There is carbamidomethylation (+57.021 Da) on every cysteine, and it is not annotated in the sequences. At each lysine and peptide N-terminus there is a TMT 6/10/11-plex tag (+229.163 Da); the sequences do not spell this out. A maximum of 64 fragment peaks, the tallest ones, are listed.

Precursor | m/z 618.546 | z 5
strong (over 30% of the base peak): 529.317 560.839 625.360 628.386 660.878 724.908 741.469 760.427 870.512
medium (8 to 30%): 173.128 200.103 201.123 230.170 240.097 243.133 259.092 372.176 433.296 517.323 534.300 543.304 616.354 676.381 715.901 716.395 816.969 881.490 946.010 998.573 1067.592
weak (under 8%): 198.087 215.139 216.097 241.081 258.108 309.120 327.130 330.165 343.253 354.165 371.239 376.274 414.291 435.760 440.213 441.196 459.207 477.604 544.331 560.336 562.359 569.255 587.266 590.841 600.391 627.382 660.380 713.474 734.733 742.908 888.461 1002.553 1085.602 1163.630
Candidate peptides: {"LADVLEQSLEELAQAESKDQGK": 0.99}
Mods: only the fixed ones | Elemental formula: C125[13C]12H229N30[15N]3O46 | Bonds covered: 20 of 21 | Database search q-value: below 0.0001 | Protein match: 2-aminomuconic semialdehyde dehydrogenase (Aldh8a1, Q8BH00) | Protein positions: 76-97 | Order not fixed by the main ion series: D19-Q20
Fragment matches:
  376.274 y1 +K
  433.296 y2 +G
  676.381 y4 +DQ
  517.323 y5²⁺ +K
  560.839 y6²⁺ +S
  625.360 y7²⁺ +E
  660.878 y8²⁺ +A
  724.908 y9²⁺ +Q
  760.427 y10²⁺ +A
  816.969 y11²⁺ +L
  881.490 y12²⁺ +E
  946.010 y13²⁺ +E
  1002.553 y14²⁺ +L
  343.253 b1 +L
  414.291 b2 +A
  529.317 b3 +D
  628.386 b4 +V
  741.469 b5 +L
  870.512 b6 +E
  998.573 b7 +Q
  1085.602 b8 +S
  544.331 y3-NH3
  616.354 y7-H2O²⁺
  715.901 y9-H2O²⁺
  716.395 y9-NH3²⁺
  1067.592 b8-H2O
  600.391 a4
  713.474 a5
  173.128 int SL-CO
  198.087 int QS-H2O
  200.103 int AQ
  201.123 int SL
  215.139 int LE-CO
  216.097 int QS
  240.097 int EQ-H2O
  241.081 int EE-H2O
  243.133 int LE
  258.108 int EQ
  259.092 int EE
  330.165 int SLE
  354.165 int LEE-H2O
  372.176 int LEE
  459.207 int SLEE
  230.170 whole tag

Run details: The sample was obtained from Mus musculus. Experimental condition: strain: C57BL/6N; sex: male and female mixed in TMT set. The proteins had been digested by trypsin. Setup: Orbitrap Exploris 240, HCD.